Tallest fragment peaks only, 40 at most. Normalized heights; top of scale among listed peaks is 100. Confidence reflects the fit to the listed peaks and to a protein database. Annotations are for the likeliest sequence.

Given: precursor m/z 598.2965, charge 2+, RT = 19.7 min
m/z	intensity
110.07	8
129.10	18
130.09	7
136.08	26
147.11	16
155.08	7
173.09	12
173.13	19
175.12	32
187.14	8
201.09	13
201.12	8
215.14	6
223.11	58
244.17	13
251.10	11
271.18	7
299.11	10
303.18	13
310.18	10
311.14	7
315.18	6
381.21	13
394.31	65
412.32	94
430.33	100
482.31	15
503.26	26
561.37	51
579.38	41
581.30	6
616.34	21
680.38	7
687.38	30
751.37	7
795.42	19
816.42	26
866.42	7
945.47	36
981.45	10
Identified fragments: y1 (147.11), y2 (310.18), y7 (866.42), y8 (981.45), b2 (215.14), y1-H2O (129.10), y1-NH3 (130.09), a2 (187.14), Y immonium (136.08)
Possible peptides:
* LTDADQELYK (90%)
Monoisotopic mass: 1194.5768 Da | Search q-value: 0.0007 | Species: Apis mellifera | Observed mass: 1194.578 Da

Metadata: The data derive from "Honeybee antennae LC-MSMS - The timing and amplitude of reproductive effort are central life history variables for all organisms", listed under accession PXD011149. Biological source: Apis mellifera. Digested with trypsin. Which instrument? Q Exactive.